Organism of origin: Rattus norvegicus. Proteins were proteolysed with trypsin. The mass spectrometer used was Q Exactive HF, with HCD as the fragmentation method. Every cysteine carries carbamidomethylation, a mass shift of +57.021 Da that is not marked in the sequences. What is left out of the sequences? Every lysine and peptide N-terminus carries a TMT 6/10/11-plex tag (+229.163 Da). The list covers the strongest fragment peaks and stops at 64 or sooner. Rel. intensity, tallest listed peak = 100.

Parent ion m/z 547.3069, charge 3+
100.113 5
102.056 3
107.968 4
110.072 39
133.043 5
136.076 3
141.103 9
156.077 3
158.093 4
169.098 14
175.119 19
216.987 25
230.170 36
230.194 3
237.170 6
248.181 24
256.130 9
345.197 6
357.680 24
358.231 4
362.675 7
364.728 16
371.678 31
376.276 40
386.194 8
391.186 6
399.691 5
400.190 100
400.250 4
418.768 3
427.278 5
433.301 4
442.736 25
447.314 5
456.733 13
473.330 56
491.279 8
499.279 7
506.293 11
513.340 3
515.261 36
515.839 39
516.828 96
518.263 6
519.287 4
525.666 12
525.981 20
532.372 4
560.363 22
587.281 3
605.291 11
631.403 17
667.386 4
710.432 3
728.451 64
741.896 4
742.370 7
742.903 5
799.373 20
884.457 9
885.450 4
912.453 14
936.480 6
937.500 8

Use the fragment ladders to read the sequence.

The precursor's neutral mass is 1638.899 Da, given m/z 547.3069 and charge 3+.

We read the y series from the C-terminus, starting from water plus a proton (19.018):
y1 376.276: +357.258 = K(+229.16)
y2 473.330: +97.054 = P
y3 560.363: +87.033 = S
y4 631.403: +71.040 = A
y5 728.451: +97.048 = P
From the end of the y ladder to the whole peptide (MH+): 911.46 = unidentified residues

b series, read from the N-terminus, beginning at a proton (1.007):
b2 518.263: +517.256 = perhaps C(+57.02) + Q, after taking off the terminal +229.16 (order unknown)
b3 605.291: +87.028 = S
b5 799.373: +194.082 = perhaps G + H (order unknown)
b6 912.453: +113.080 = L/I

Reading, N- to C-terminus: [gap 517.256]S[gap 194.082]LPASPK (unresolved stretches are given as masses). L = Leu or Ile.

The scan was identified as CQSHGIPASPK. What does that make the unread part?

517.256 Da is (+229.16)-C(+57.02)Q, whose residues add up to 517.252.
194.082 Da is HG, whose residues add up to 194.080.
Calculated mass 1638.892 Da; observed 1638.899 Da.

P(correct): 99%
Assignments: y1 (376.276) | y2 (473.330) | y2++ (237.170) | y3 (560.363) | y4 (631.403) | y5 (728.451) | y5++ (364.728) | b2 (518.263) | b3 (605.291) | b4++ (371.678) | b5 (799.373) | b5++ (400.190) | b6 (912.453) | b6++ (456.733) | y5-H2O (710.432) | b3-H2O (587.281) | b4-H2O++ (362.675) | b5-H2O++ (391.186) | a6 (884.457) | internal PA-CO (141.103) | internal PA (169.098) | internal PAS (256.130) | imm(H) (110.072) | imm(C(cam)) (133.043) | whole tag (230.170)